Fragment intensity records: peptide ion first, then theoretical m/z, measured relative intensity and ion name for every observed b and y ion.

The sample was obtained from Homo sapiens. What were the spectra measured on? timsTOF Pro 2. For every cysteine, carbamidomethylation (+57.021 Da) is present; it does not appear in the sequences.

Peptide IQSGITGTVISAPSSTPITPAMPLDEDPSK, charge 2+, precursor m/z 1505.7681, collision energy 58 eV
331.198  100 y(3)
1128.626  95 b(12)
1199.561  93 y(11)
1300.609  80 y(12)
1510.746  16 y(14)

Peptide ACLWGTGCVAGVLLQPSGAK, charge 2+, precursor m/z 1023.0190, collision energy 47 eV
700.399  100 y(7)
459.256  79 y(5)
587.315  79 y(6)
969.573  68 y(10)
1005.428  50 b(9)
1040.610  9 y(11)

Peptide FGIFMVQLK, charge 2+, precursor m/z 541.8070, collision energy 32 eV
765.433  100 y(6)
618.364  60 y(5)
318.181  48 b(3)
487.324  45 y(4)
465.250  31 b(4)
260.197  30 y(2)
935.538  27 y(8)
388.255  25 y(3)
878.517  19 y(7)
695.359  15 b(6)

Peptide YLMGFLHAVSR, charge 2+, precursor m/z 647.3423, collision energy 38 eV
886.489  100 y(8)
1017.530  73 y(9)
682.399  68 y(6)
569.315  44 y(5)
277.155  44 b(2)
829.468  40 y(7)
725.369  25 b(6)
432.257  21 y(4)
361.219  16 y(3)
862.428  13 b(7)
612.285  13 b(5)
1130.614  12 y(10)
933.465  7 b(8)

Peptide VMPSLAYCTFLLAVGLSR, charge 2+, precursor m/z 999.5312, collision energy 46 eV
602.362  100 y(6)
599.322  80 b(6)
528.285  57 b(5)
828.530  51 y(8)
1076.646  47 y(10)
975.599  43 y(9)
1399.740  35 y(12)
1023.464  27 b(9)
715.446  22 y(7)

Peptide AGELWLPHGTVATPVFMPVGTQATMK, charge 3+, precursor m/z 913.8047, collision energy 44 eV
932.487  100 y(9)
466.747  82 y(9)++
531.772  41 b(10)++
715.875  40 b(14)++
667.349  36 b(13)++
655.336  33 y(12)++
679.344  32 y(6)
1035.529  32 y(20)++
767.409  31 b(7)
605.802  26 y(11)++
1232.642  25 b(12)
371.193  25 b(4)
532.267  25 y(10)++
703.862  24 y(13)++
754.386  23 y(14)++
839.439  23 y(16)++
581.306  23 b(11)++
616.825  23 b(12)++
736.366  22 y(7)
258.108  22 b(3)
379.201  22 y(3)
670.356  22 b(6)
904.464  21 b(17)++
1185.111  20 y(22)++
1210.596  20 y(11)
450.238  19 y(4)
1063.527  19 y(10)
1231.630  19 b(24)++
765.409  18 b(15)++
1333.690  18 b(13)
1161.605  17 b(11)
838.943  17 b(16)++
1406.717  16 y(13)
578.297  15 y(5)
1062.537  15 b(10)
1334.685  13 y(25)++
835.434  13 y(8)
1297.151  12 b(25)++
557.272  11 b(5)
1145.588  7 b(22)++
1309.664  6 y(12)
1676.880  3 b(16)
1677.870  3 y(16)

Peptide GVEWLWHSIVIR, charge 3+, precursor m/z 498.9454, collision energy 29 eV
587.388  100 y(5)
724.446  53 y(6)
669.870  50 y(10)++
660.859  49 b(11)++
362.727  33 y(6)++
455.767  33 y(7)++
910.526  31 y(7)
605.348  31 y(9)++
387.271  22 y(3)
512.309  22 y(8)++
500.355  22 y(4)
288.203  21 y(2)
472.219  16 b(4)
585.303  13 b(5)
1023.610  11 y(8)
771.382  2 b(6)